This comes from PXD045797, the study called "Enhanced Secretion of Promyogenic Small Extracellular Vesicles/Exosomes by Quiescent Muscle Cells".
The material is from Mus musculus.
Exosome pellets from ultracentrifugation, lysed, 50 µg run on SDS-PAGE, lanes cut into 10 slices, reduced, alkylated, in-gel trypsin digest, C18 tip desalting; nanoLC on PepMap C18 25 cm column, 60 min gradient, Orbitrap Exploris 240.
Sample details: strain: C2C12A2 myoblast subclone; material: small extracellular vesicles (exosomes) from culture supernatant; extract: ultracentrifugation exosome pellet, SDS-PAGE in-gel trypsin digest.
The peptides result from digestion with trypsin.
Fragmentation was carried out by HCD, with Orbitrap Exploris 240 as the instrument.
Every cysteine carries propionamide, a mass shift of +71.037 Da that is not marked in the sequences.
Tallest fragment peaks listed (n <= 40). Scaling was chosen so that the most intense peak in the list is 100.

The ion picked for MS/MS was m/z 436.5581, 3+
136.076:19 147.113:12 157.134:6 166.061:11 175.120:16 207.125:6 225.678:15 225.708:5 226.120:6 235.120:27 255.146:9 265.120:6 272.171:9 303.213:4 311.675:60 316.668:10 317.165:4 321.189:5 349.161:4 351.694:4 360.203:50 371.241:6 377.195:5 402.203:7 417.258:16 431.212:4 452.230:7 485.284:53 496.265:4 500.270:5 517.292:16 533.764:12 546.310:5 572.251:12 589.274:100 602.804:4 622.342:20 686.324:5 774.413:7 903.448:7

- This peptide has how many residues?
  11 residues in total.

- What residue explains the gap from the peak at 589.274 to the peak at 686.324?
  The spacing of 97.050 matches proline (P), whose residue mass is 97.053.

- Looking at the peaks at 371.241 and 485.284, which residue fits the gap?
  The residue matching the gap of 114.043 is asparagine (N), residue mass 114.043.

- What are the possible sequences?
  1. RGYPDPHNVPR (prob. 99%)

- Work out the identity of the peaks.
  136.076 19 immonium Y
147.113 12 unassigned
157.134 6 unassigned
166.061 11 unassigned
175.120 16 y1
207.125 6 internal PH-CO
225.678 15 unassigned
225.708 5 unassigned
226.120 6 unassigned
235.120 27 internal PH
255.146 9 y2-NH3
265.120 6 unassigned
272.171 9 y2
303.213 4 unassigned
311.675 60 y5++
316.668 10 unassigned
317.165 4 unassigned
321.189 5 unassigned
349.161 4 internal PHN
351.694 4 unassigned
360.203 50 y6++
371.241 6 y3
377.195 5 b3
402.203 7 unassigned
417.258 16 unassigned
431.212 4 unassigned
452.230 7 unassigned
485.284 53 y4
496.265 4 unassigned
500.270 5 unassigned
517.292 16 unassigned
533.764 12 unassigned
546.310 5 unassigned
572.251 12 b5-NH3
589.274 100 b5
602.804 4 unassigned
622.342 20 y5
686.324 5 b6
774.413 7 unassigned
903.448 7 unassigned

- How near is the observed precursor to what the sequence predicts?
  The calculated m/z equals 436.5583; accordingly, the error equals -0.5 ppm.

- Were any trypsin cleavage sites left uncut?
  Total missed: 1 (after R1).

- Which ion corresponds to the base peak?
  The peak at m/z 589.274 is b5: the first 5 residues (RGYPD), charge 1+.

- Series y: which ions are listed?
  y1, y2, y3, y4, y5 and y6.